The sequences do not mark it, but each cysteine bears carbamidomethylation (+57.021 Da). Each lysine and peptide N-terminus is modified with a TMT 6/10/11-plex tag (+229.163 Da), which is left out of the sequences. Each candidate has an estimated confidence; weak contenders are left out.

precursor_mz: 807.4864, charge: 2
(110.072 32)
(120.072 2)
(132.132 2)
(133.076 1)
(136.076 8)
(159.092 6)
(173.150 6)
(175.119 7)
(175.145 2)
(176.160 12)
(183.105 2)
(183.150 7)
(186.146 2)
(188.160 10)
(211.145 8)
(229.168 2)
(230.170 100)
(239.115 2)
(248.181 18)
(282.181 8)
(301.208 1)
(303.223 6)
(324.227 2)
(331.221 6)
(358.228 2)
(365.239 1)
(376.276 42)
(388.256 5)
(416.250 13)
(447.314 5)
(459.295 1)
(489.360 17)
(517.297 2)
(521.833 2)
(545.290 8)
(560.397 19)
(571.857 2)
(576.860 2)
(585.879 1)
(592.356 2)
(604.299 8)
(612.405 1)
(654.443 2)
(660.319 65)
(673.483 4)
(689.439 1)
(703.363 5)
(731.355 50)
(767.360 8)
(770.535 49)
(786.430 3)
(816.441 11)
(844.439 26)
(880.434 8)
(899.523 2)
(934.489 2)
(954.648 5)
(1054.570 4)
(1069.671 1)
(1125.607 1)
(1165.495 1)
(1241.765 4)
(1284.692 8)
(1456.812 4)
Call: WEDAIPLALK
Posterior probability: 0.99
Other candidates: n/a
Mods: only the fixed ones
Chemical formula: C71[13C]8H126N14[15N]2O19
Calculated monoisotopic mass: 1612.9594 Da
Bond coverage: 9 of 9
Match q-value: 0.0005
Species: Homo sapiens
Neutral mass: 1612.958 Da
Stretches of unproven order: none
Fragment ions:
- 376.276: y1
- 489.360: y2
- 560.397: y3
- 673.483: y4
- 770.535: y5
- 954.648: y7
- 1069.671: y8
- 416.250: b1
- 545.290: b2
- 660.319: b3
- 731.355: b4
- 844.439: b5
- 1054.570: b7
- 1125.607: b8
- 388.256: a1
- 517.297: a2
- 703.363: a4
- 816.441: a5
- 183.150: int. IP-CO
- 211.145: int. IP
- 282.181: int. AIP
- 324.227: int. IPL
- 159.092: imm W
- 230.170: whole tag

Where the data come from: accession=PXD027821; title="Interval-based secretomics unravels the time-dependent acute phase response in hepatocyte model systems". Source species: Homo sapiens. Enzyme: trypsin. What were the spectra measured on? Q Exactive.